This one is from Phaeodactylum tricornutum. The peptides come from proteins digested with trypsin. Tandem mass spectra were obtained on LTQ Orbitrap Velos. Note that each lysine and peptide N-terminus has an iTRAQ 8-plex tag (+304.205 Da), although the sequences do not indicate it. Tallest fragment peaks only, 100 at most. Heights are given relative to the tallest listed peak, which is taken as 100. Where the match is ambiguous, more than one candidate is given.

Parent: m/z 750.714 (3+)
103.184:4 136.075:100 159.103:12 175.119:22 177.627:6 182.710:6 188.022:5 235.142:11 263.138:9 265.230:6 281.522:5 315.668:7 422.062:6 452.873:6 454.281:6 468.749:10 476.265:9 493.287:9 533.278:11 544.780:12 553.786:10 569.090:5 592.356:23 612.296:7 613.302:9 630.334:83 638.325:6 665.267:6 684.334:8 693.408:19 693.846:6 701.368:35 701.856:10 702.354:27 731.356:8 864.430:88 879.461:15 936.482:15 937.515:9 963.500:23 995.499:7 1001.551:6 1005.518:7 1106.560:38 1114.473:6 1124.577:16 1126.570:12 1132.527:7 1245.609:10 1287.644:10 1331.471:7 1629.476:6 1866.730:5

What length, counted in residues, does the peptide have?
Residues: 19.

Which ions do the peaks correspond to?
175.119 is y1 +R | 476.265 is y4 +PGF | 533.278 is y5 +G | 630.334 is y6 +P | 315.668 is y6^2 | 701.368 is y7 +A | 864.430 is y8 +Y | 963.500 is y9 +V | 1126.570 is y10 +Y | 493.287 is b2 +ST | 592.356 is b3 +V | 693.408 is b4 +T | 879.461 is b6 +GQ(deam) | 936.482 is b7 +G | 1124.577 is b9 +ST | 1287.644 is b10 +Y | 613.302 is y6-17 | 684.334 is y7-17 | 1005.518 is b8-18 | 1106.560 is b9-18 | 235.142 is internal YV-28 | 263.138 is internal YV | 136.075 is imm. Y

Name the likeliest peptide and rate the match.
{"STVTGQ(deam)GSTYVYAPGPGFR": "near certain"}

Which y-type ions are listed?
y1, y4, y5, y6, y7, y8, y9 and y10.

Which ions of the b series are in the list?
b2, b3, b4, b6, b7, b9 and b10.

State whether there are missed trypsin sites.
No.